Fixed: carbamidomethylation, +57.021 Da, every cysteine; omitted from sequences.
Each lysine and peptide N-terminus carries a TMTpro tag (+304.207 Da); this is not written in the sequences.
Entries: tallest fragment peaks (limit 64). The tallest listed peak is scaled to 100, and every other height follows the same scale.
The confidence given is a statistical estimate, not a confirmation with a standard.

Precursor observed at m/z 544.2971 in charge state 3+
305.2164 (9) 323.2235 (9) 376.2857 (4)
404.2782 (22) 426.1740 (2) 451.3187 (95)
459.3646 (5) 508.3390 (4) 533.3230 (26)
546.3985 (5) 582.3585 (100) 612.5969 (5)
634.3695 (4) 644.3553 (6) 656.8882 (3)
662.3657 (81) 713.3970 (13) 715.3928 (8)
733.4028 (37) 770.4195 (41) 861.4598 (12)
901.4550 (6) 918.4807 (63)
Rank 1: VEEAQGMMK
Confidence: 99%
Modifications: only the fixed ones | Calculated mass: 1629.8715 Da | Source protein: Luc7-like protein 3 (LUC7L3, O95232) | Neutral mass: 1629.869 Da | Residues whose order the peaks leave open: none
Peak annotations: 376.2857: a1, 404.2782: b1, 451.3187: y1, 533.3230: b2, 582.3585: y2, 634.3695: a3, 644.3553: b3-18, 662.3657: b3, 713.3970: y3, 715.3928: b4-18, 733.4028: b4, 770.4195: y4, 861.4598: b5, 901.4550: b6-17, 918.4807: b6

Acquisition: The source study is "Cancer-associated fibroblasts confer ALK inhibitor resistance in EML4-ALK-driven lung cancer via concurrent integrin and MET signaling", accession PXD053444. The sample derives from Homo sapiens. Recorded for this sample: run type: fraction series; extract: whole proteome (no phospho-enrichment); tmt channels: vehicle (DMSO) or ALK inhibitor (AL1), monoculture or coculture with fibroblasts, 4 replicates each; fraction: 12. The protease here was trypsin. Measurements were performed with Q Exactive as the instrument.